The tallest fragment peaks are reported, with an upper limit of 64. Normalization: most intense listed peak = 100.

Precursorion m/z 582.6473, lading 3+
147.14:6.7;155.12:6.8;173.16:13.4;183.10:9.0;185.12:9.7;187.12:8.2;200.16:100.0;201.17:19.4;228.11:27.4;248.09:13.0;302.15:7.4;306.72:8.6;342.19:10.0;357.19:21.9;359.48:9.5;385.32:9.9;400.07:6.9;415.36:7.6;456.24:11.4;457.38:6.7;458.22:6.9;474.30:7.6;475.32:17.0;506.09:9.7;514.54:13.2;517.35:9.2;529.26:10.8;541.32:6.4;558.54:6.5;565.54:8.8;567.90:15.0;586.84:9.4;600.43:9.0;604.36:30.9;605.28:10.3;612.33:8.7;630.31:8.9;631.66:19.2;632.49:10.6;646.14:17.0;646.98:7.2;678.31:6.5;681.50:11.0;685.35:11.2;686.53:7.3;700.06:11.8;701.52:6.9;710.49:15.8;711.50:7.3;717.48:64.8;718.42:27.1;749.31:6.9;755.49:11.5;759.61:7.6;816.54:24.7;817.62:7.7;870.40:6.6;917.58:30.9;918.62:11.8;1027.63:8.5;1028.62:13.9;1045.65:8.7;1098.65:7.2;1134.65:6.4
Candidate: NISDVTAQTVIENITK
Confidence in the match: 99%
Calculated mass: 1744.9207 Da; Precursor error: -0.4 ppm; Bonds covered: 11 of 15; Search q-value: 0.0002; Precursor neutral mass: 1744.920 Da; Order not fixed by the main ion series: N1-I2, S3-V5, N13-I14
Identified fragments: 147.14 = y1, 200.16 = a2, 228.11 = b2, 248.09 = y2, 359.48 = y6^2+, 415.36 = b8^2+, 458.22 = y4-NH3, 475.32 = y4, 529.26 = b5, 600.43 = y11-H2O^2+, 604.36 = y5, 605.28 = y5 isotope, 612.33 = b6-H2O, 630.31 = b6, 701.52 = b7, 717.48 = y6, 718.42 = y6 isotope, 816.54 = y7, 817.62 = y7 isotope, 917.58 = y8, 918.62 = y8 isotope, 1027.63 = y9-H2O, 1028.62 = y9-NH3, 1045.65 = y9, 1098.65 = y10-H2O

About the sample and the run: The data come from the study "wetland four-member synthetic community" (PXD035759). Sample conditions: organism: Ruminiclostridium cellulolyticum + Desulfovibrio vulgaris + Methanospirillum hungatei + Methanosaeta concilii; strain: H10 + Hildenborough + JF-1 + GP6; material: cells (quad-culture cell pellet); medium: modified VM medium with 10 g/L cellulose. The enzyme used for digestion was trypsin. Note that the data were acquired on LTQ Orbitrap Elite with HCD fragmentation. MS2 resolution: low (0.5 m/z tolerance).